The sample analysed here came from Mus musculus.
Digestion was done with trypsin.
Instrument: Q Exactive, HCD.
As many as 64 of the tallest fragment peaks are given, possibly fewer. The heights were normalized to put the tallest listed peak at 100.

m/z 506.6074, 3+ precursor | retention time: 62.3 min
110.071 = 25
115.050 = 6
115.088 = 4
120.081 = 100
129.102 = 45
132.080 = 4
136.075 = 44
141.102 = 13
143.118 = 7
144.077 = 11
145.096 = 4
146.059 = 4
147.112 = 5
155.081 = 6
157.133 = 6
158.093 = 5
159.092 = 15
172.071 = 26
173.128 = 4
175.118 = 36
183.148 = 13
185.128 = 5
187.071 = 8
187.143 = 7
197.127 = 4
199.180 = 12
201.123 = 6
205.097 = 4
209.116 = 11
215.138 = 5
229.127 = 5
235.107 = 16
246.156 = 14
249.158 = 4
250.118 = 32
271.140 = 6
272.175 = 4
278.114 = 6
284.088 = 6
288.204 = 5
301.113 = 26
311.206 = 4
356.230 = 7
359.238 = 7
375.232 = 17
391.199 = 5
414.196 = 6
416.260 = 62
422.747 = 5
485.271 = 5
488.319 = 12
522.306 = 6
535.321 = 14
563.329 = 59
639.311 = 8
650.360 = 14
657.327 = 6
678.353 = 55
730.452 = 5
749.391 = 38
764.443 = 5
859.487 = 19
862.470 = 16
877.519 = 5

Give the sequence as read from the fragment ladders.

The precursor ion at m/z 506.6074 carries charge 3+, so its neutral mass is 1516.800 Da.

y series (read from the C-terminus; start 19.018, water plus a proton):
y1 175.118: +156.100 = R
y2 246.156: +71.038 = A
y3 359.238: +113.082 = L/I
y4 416.260: +57.022 = G
y5 563.329: +147.069 = F
y6 678.353: +115.024 = D
y7 749.391: +71.038 = A
y8 862.470: +113.079 = L/I
Remaining mass between the last y ion and MH+: 655.34 = unidentified residues

Beginning at a proton (1.007), read the b ions from the N-terminus:
b2 172.071: +171.064 = perhaps G + N (order unknown)
b3 301.113: +129.042 = E
b4 414.196: +113.083 = L/I

From b 414.196, y 862.470 and the neutral mass: 242.15 = perhaps K + N (order unknown)

Putting the steps together: [171.064]EL[242.15]LADFGLAR. This is not a full sequence. I and L are not distinguished.

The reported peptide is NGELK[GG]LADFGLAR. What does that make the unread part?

171.064 = NG (calculated 171.064)
242.15 = K[GG] (calculated 242.138)
Calculated mass 1516.800 Da; observed 1516.800 Da.

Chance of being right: 0.99
Ions assigned: {"Imm-F": 120.081, "a2": 144.077, "int LA-CO": 157.133, "y1-NH3": 158.093, "b2": 172.071, "y1": 175.118, "int LA": 185.128, "int GE": 187.071, "int FG": 205.097, "y2-NH3": 229.127, "y2": 246.156, "b3-NH3": 284.088, "b3": 301.113, "int LK[GG]": 356.230, "y3": 359.238, "b4": 414.196, "y4": 416.260, "int ELK[GG]": 485.271, "y5": 563.329, "b5-NH3": 639.311, "y6": 678.353, "y7": 749.391, "y8": 862.470}